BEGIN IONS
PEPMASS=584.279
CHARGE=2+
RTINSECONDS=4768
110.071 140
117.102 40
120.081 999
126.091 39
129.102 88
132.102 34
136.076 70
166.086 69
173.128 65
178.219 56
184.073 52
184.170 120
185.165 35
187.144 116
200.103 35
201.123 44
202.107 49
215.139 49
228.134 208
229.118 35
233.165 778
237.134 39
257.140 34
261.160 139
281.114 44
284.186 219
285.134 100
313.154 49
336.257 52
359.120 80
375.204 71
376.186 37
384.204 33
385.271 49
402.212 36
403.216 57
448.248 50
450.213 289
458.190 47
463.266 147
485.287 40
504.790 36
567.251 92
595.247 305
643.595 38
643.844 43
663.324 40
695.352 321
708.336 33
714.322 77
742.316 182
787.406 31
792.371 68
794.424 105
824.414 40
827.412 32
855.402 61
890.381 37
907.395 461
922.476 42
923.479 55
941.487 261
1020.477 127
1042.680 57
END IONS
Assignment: FLDENVHFF (confident, 99%)
Mods: none
Elemental formula: C57H74N12O15
Calculated monoisotopic mass: 1166.5397 Da
Protein match: Dipeptidyl peptidase 9 (DPP9, Q86TI2)
Protein's organism: Homo sapiens
Neutral mass: 1166.543 Da
Peak assignments:
166.086  y1
313.154  y2
450.213  y3
663.324  y5
792.371  y6
907.395  y7
1020.477  y8
261.160  b2
376.186  b3
855.402  b7
233.165  a2
201.123  LD-CO internal
229.118  LD internal
237.134  VH internal
257.140  HF-CO internal
285.134  HF internal
359.120  DEN internal
384.204  VHF internal
458.190  DENV internal
110.071  imm H
120.081  imm F

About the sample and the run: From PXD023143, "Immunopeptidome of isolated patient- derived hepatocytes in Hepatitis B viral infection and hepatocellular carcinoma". Sample organism: Homo sapiens. Sample details: extract: HLA-I bound peptides (immunoprecipitation). Digestion protocol: none (no protease). Data were collected with HCD fragmentation on Orbitrap Fusion Lumos.